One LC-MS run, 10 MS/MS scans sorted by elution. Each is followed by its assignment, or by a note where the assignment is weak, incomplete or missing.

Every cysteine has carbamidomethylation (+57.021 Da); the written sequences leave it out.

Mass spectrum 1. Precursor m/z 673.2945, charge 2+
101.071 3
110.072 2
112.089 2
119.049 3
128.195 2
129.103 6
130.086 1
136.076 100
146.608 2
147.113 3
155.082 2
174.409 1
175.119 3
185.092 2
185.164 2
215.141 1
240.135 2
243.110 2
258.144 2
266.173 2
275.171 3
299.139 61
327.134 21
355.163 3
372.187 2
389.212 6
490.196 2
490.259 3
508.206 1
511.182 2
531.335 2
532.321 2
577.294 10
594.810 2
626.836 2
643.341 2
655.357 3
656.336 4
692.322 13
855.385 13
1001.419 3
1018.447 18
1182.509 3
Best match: YYYYDSTNQK via the M+1 peak
How sure: 0.99
Modified residues: none; Protein's organism: Anaerostipes caccae
Marked peaks:
101.071 3 imm. Q
110.072 2 unassigned
112.089 2 unassigned
119.049 3 unassigned
128.195 2 unassigned
129.103 6 y1-H2O
130.086 1 y1-NH3
136.076 100 imm. Y
146.608 2 unassigned
147.113 3 y1
155.082 2 unassigned
174.409 1 unassigned
175.119 3 unassigned
185.092 2 unassigned
185.164 2 unassigned
215.141 1 unassigned
240.135 2 unassigned
243.110 2 NQ internal
258.144 2 y2-NH3
266.173 2 unassigned
275.171 3 y2
299.139 61 a2
327.134 21 b2
355.163 3 unassigned
372.187 2 y3-NH3
389.212 6 y3
490.196 2 b3
490.259 3 y4
508.206 1 unassigned
511.182 2 unassigned
531.335 2 unassigned
532.321 2 unassigned
577.294 10 y5
594.810 2 unassigned
626.836 2 unassigned
643.341 2 unassigned
655.357 3 unassigned
656.336 4 unassigned
692.322 13 y6
855.385 13 y7
1001.419 3 y8-NH3
1018.447 18 y8
1182.509 3 unassigned

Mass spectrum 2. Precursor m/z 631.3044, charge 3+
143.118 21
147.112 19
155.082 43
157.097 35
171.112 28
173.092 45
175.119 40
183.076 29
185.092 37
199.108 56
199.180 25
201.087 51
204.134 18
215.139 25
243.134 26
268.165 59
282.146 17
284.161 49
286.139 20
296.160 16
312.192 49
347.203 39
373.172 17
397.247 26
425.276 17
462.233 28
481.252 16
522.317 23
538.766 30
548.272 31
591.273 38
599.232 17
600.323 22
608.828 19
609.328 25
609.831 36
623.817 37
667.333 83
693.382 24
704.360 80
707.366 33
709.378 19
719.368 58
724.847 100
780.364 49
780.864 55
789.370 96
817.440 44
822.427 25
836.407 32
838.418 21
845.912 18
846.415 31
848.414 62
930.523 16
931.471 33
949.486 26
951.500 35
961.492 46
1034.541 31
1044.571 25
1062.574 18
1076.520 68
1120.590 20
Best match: EAIEDSGLDLEKEDTAR via the M+1 peak
How sure: 0.99
Modified residues: none; Protein's organism: Anaerostipes caccae
Marked peaks:
143.118 21 GL-CO internal
147.112 19 unassigned
155.082 43 unassigned
157.097 35 unassigned
171.112 28 GL internal
173.092 45 a2
175.119 40 y1
183.076 29 b2-H2O
185.092 37 unassigned
199.108 56 unassigned
199.180 25 unassigned
201.087 51 b2
204.134 18 unassigned
215.139 25 IE-CO internal
243.134 26 IE internal
268.165 59 unassigned
282.146 17 unassigned
284.161 49 unassigned
286.139 20 GLD internal
296.160 16 b3-H2O
312.192 49 unassigned
347.203 39 y3
373.172 17 KED internal
397.247 26 unassigned
425.276 17 unassigned
462.233 28 y4
481.252 16 y8(2+)
522.317 23 unassigned
538.766 30 y9(2+)
548.272 31 unassigned
591.273 38 y5
599.232 17 unassigned
600.323 22 unassigned
608.828 19 unassigned
609.328 25 unassigned
609.831 36 unassigned
623.817 37 y11(2+)
667.333 83 y12(2+)
693.382 24 unassigned
704.360 80 unassigned
707.366 33 unassigned
709.378 19 unassigned
719.368 58 y6
724.847 100 y13(2+)
780.364 49 y14-H2O(2+)
780.864 55 y14-NH3(2+)
789.370 96 y14(2+)
817.440 44 unassigned
822.427 25 unassigned
836.407 32 unassigned
838.418 21 unassigned
845.912 18 y15(2+)
846.415 31 y15(2+) M+1
848.414 62 y7
930.523 16 unassigned
931.471 33 unassigned
949.486 26 unassigned
951.500 35 unassigned
961.492 46 y8
1034.541 31 unassigned
1044.571 25 unassigned
1062.574 18 unassigned
1076.520 68 y9
1120.590 20 unassigned

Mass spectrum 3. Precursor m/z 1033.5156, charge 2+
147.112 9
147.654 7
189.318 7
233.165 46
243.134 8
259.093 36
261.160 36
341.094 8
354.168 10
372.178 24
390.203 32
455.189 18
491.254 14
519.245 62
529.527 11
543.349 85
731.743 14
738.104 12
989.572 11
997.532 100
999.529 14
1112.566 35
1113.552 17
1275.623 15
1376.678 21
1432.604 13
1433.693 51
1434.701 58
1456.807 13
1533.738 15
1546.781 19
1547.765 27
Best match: FIEEIGTYDPNQDPSVIK via the M+1 peak
How sure: 0.99
Modified residues: none; Protein's organism: Anaerostipes caccae
Marked peaks:
147.112 9 y1
147.654 7 unassigned
189.318 7 unassigned
233.165 46 a2
243.134 8 IE internal
259.093 36 EE internal
261.160 36 b2
341.094 8 unassigned
354.168 10 IEE-H2O internal
372.178 24 IEE internal
390.203 32 b3
455.189 18 DPNQ internal
491.254 14 a4
519.245 62 b4
529.527 11 unassigned
543.349 85 y5
731.743 14 unassigned
738.104 12 unassigned
989.572 11 unassigned
997.532 100 y9
999.529 14 unassigned
1112.566 35 y10
1113.552 17 unassigned
1275.623 15 y11
1376.678 21 y12
1432.604 13 unassigned
1433.693 51 y13
1434.701 58 y13 M+1
1456.807 13 unassigned
1533.738 15 unassigned
1546.781 19 y14
1547.765 27 unassigned

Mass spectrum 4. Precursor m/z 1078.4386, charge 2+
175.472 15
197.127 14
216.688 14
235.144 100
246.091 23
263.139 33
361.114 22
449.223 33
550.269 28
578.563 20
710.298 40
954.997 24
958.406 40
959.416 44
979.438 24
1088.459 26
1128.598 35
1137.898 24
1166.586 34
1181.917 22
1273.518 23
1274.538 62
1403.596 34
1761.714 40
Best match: YVMNDEEWETFCTGMNK via the M+2 peak
How sure: 0.90
Modified residues: only the fixed ones; Protein's organism: Anaerostipes caccae
Marked peaks:
175.472 15 unassigned
197.127 14 unassigned
216.688 14 unassigned
235.144 100 a2
246.091 23 unassigned
263.139 33 b2
361.114 22 unassigned
449.223 33 y4
550.269 28 y5
578.563 20 unassigned
710.298 40 y6
954.997 24 unassigned
958.406 40 y8
959.416 44 y8 M+1
979.438 24 unassigned
1088.459 26 unassigned
1128.598 35 unassigned
1137.898 24 unassigned
1166.586 34 unassigned
1181.917 22 unassigned
1273.518 23 y10
1274.538 62 unassigned
1403.596 34 unassigned
1761.714 40 unassigned

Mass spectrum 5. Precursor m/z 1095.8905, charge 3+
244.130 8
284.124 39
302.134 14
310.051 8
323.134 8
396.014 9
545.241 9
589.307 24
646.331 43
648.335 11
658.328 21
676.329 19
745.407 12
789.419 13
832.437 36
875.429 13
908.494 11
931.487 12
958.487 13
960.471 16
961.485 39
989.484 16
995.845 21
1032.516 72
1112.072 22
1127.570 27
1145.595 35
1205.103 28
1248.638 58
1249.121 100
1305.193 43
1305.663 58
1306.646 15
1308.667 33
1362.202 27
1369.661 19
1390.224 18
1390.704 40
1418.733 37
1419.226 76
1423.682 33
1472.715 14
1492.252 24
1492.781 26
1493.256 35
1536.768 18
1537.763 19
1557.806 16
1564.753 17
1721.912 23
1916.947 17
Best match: ATEFGGLISGEHGIGHGKLDYLAESVGPVSMR via the M+1 peak
How sure: 0.99
Modified residues: none; Protein's organism: Anaerostipes caccae
Marked peaks:
244.130 8 SVG internal
284.124 39 b3-H2O
302.134 14 b3
310.051 8 unassigned
323.134 8 unassigned
396.014 9 unassigned
545.241 9 b6-H2O
589.307 24 y5
646.331 43 y6
648.335 11 a7
658.328 21 b7-H2O
676.329 19 b7
745.407 12 y7
789.419 13 b8
832.437 36 y8
875.429 13 unassigned
908.494 11 unassigned
931.487 12 b19(2+)
958.487 13 y18(2+)
960.471 16 unassigned
961.485 39 y9
989.484 16 unassigned
995.845 21 unassigned
1032.516 72 y10
1112.072 22 y21(2+)
1127.570 27 y11-H2O
1145.595 35 y11
1205.103 28 y23(2+)
1248.638 58 y24(2+)
1249.121 100 unassigned
1305.193 43 unassigned
1305.663 58 unassigned
1306.646 15 unassigned
1308.667 33 y12
1362.202 27 unassigned
1369.661 19 b14
1390.224 18 y27(2+)
1390.704 40 unassigned
1418.733 37 y28(2+)
1419.226 76 y28(2+) M+1
1423.682 33 y13
1472.715 14 unassigned
1492.252 24 y29(2+)
1492.781 26 unassigned
1493.256 35 unassigned
1536.768 18 y14
1537.763 19 y14 M+1
1557.806 16 unassigned
1564.753 17 unassigned
1721.912 23 y16
1916.947 17 unassigned

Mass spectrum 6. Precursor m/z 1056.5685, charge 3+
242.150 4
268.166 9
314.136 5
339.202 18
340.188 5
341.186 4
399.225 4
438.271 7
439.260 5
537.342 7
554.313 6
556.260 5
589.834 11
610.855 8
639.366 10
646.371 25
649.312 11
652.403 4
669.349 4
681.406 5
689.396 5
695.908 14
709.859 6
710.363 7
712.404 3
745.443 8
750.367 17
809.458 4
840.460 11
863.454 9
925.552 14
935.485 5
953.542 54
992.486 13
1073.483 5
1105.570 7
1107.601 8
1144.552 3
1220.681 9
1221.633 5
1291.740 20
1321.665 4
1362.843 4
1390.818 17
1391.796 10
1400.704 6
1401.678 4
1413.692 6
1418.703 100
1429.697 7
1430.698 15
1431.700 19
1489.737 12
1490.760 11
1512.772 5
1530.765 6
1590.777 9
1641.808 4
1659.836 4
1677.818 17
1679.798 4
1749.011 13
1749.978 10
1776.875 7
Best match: LRAELEQIPGLAVVSTAPTDIEITSSEAQK via the M+1 peak
How sure: 0.99
Modified residues: none; Protein's organism: Anaerostipes caccae
Marked peaks:
242.150 4 QI internal
268.166 9 IPG internal
314.136 5 PTD internal
339.202 18 QIP internal
340.188 5 unassigned
341.186 4 unassigned
399.225 4 unassigned
438.271 7 PGLAV internal
439.260 5 unassigned
537.342 7 PGLAVV internal
554.313 6 b10(2+)
556.260 5 PTDIE internal
589.834 11 unassigned
610.855 8 b11(2+)
639.366 10 unassigned
646.371 25 b12(2+)
649.312 11 y6
652.403 4 unassigned
669.349 4 PTDIEI internal
681.406 5 unassigned
689.396 5 unassigned
695.908 14 b13(2+)
709.859 6 y13(2+)
710.363 7 y13(2+) M+1
712.404 3 b6
745.443 8 b14(2+)
750.367 17 y7
809.458 4 unassigned
840.460 11 b7
863.454 9 y8
925.552 14 a8
935.485 5 unassigned
953.542 54 b8
992.486 13 y9
1073.483 5 unassigned
1105.570 7 y10
1107.601 8 b10
1144.552 3 unassigned
1220.681 9 b11
1221.633 5 unassigned
1291.740 20 b12
1321.665 4 y12
1362.843 4 unassigned
1390.818 17 b13
1391.796 10 unassigned
1400.704 6 y13-H2O
1401.678 4 y13-NH3
1413.692 6 unassigned
1418.703 100 y13
1429.697 7 unassigned
1430.698 15 unassigned
1431.700 19 unassigned
1489.737 12 y14
1490.760 11 unassigned
1512.772 5 unassigned
1530.765 6 unassigned
1590.777 9 y15
1641.808 4 unassigned
1659.836 4 y16-H2O
1677.818 17 y16
1679.798 4 unassigned
1749.011 13 b17
1749.978 10 unassigned
1776.875 7 y17

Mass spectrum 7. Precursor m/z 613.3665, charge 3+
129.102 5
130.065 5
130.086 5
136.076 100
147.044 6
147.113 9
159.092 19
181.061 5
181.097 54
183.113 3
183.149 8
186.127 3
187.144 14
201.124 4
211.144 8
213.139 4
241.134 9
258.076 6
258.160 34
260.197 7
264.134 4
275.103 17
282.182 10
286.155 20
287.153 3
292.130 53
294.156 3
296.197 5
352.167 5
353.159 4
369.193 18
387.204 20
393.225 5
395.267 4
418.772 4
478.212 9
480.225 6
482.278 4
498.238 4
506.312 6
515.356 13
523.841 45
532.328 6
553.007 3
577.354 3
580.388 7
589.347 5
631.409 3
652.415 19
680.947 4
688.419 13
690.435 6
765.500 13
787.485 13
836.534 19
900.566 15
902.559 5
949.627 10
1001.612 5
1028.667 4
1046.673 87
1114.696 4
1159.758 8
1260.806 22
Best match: YQWVTLPLALHGVVIK via the M+1 peak
How sure: 0.99
Modified residues: none; Protein's organism: Anaerostipes caccae
Marked peaks:
129.102 5 y1-H2O
130.065 5 unassigned
130.086 5 y1-NH3
136.076 100 imm. Y
147.044 6 unassigned
147.113 9 y1
159.092 19 imm. W
181.061 5 unassigned
181.097 54 unassigned
183.113 3 VT-H2O internal
183.149 8 LP-CO internal
186.127 3 unassigned
187.144 14 unassigned
201.124 4 VT internal
211.144 8 LP internal
213.139 4 unassigned
241.134 9 unassigned
258.076 6 unassigned
258.160 34 WV-CO internal
260.197 7 y2
264.134 4 a2
275.103 17 b2-NH3
282.182 10 PLA internal
286.155 20 WV internal
287.153 3 unassigned
292.130 53 b2
294.156 3 HGV internal
296.197 5 unassigned
352.167 5 unassigned
353.159 4 unassigned
369.193 18 WVT-H2O internal
387.204 20 WVT internal
393.225 5 HGVV internal
395.267 4 LPLA internal
418.772 4 y8(2+)
478.212 9 b3
480.225 6 unassigned
482.278 4 unassigned
498.238 4 unassigned
506.312 6 unassigned
515.356 13 y5
523.841 45 y10(2+)
532.328 6 PLALH internal
553.007 3 unassigned
577.354 3 unassigned
580.388 7 y11(2+)
589.347 5 PLALHG internal
631.409 3 unassigned
652.415 19 y6
680.947 4 unassigned
688.419 13 unassigned
690.435 6 unassigned
765.500 13 y7
787.485 13 unassigned
836.534 19 y8
900.566 15 unassigned
902.559 5 unassigned
949.627 10 y9
1001.612 5 unassigned
1028.667 4 unassigned
1046.673 87 y10
1114.696 4 unassigned
1159.758 8 y11
1260.806 22 y12

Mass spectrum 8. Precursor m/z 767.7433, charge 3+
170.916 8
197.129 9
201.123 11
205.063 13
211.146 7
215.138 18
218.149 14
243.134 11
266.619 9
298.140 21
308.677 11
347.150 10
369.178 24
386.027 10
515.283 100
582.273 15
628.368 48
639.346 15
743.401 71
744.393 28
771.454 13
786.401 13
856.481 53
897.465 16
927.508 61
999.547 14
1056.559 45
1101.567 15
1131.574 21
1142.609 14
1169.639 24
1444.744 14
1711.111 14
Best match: VGM[+15.9949]GAESIKELLEAIDLPAEAK via the M+1 peak
How sure: 0.90
Modified residues: oxidation on M3; Protein's organism: Anaerostipes caccae
Marked peaks:
170.916 8 unassigned
197.129 9 unassigned
201.123 11 y2-NH3
205.063 13 GM[+15.9949] internal
211.146 7 LP internal
215.138 18 EL-CO internal
218.149 14 y2
243.134 11 EL internal
266.619 9 unassigned
298.140 21 PAE internal
308.677 11 unassigned
347.150 10 unassigned
369.178 24 PAEA internal
386.027 10 unassigned
515.283 100 y5
582.273 15 unassigned
628.368 48 y6
639.346 15 unassigned
743.401 71 y7
744.393 28 unassigned
771.454 13 unassigned
786.401 13 unassigned
856.481 53 y8
897.465 16 unassigned
927.508 61 y9
999.547 14 unassigned
1056.559 45 y10
1101.567 15 unassigned
1131.574 21 b11
1142.609 14 unassigned
1169.639 24 y11
1444.744 14 b14
1711.111 14 unassigned

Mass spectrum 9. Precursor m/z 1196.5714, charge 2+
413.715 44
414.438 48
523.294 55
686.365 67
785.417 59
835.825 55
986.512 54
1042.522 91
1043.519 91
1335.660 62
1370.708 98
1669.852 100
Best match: YADNEEWLSQIGEAVYTFQK via the M+1 peak
How sure: 0.90
Modified residues: none; Protein's organism: Anaerostipes caccae
Marked peaks:
413.715 44 unassigned
414.438 48 unassigned
523.294 55 y4
686.365 67 unassigned
785.417 59 y6
835.825 55 unassigned
986.512 54 unassigned
1042.522 91 y9
1043.519 91 y9 M+1
1335.660 62 unassigned
1370.708 98 y12
1669.852 100 y14

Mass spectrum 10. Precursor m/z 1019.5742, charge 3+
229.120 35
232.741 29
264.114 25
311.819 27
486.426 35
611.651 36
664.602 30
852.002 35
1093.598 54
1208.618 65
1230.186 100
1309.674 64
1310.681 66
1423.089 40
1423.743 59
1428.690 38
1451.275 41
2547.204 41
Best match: VELKQPIVN[+0.9840]EIKELLTDAQSAVLVSYR
How sure: 0.40
Close rivals: VELKQPIVNEIKELLTDAQSAVLVSYR via the M+1 peak, probability 0.20
Marked peaks for the leading candidate:
229.120 35 b2
232.741 29 unassigned
264.114 25 unassigned
311.819 27 unassigned
486.426 35 unassigned
611.651 36 unassigned
664.602 30 unassigned
852.002 35 unassigned
1093.598 54 y10
1208.618 65 y11
1230.186 100 y22(2+)
1309.674 64 y12
1310.681 66 y12 M+1
1423.089 40 unassigned
1423.743 59 unassigned
1428.690 38 unassigned
1451.275 41 unassigned
2547.204 41 unassigned

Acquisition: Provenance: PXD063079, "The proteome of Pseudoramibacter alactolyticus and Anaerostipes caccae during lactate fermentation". The study covers Anaerostipes caccae and Pseudoramibacter alactolyticus. Proteolysis was carried out with trypsin. Which instrument and fragmentation? Q Exactive and HCD.